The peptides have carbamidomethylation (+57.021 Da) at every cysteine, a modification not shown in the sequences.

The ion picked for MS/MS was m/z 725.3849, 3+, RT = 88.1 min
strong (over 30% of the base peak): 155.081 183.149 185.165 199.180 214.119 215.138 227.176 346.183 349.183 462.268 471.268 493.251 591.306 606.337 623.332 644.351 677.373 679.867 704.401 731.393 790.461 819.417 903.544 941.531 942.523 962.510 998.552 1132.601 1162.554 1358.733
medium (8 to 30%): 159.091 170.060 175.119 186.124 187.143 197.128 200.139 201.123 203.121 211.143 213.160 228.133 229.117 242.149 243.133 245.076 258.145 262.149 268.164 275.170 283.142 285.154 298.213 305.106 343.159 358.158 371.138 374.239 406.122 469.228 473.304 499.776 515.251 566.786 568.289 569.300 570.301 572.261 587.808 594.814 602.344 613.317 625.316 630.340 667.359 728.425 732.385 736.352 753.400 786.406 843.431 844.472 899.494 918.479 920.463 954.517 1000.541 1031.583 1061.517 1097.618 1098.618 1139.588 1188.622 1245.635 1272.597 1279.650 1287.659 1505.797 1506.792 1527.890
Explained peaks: y1 175.119, a2 185.165, b2 213.160, y2 262.149, y3 349.183, y4 462.268, y5 591.306, y6 704.401, b8 786.406, y7 819.417, b9 899.494, y8 918.479, y10 1162.554
Putative peptide: IVVNAMSALLDEVDLELSSR
Conf.: 99%
Competing matches: none close
Modified residues: none; Formula: C93H160N24O33S; Calculated mass: 2173.1300 Da; Precursor error: +1.3 ppm; Share of listed intensity explained: 17%; Bonds covered: 12 of 19; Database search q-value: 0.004; Species: Psylliodes chrysocephalus
Apparently also in the isolation window: ILAGELDHLPEVAFYMVGPIEEVVQK [z=4] - b2 227.176, y2 275.170, b3 298.213, y3 374.239, y4 473.304, y6 731.393, y7 844.472, y8 941.531, y9 998.552, y10 1097.618, b11 1188.622, b13 1358.733, b14 1505.797

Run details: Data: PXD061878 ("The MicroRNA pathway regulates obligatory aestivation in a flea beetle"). The analysed material came from Psylliodes chrysocephalus. The sample: material: whole body, adult females (pool of 4). Digestion enzyme: trypsin. Mass spectrometer: Q Exactive. Fragmentation method: HCD.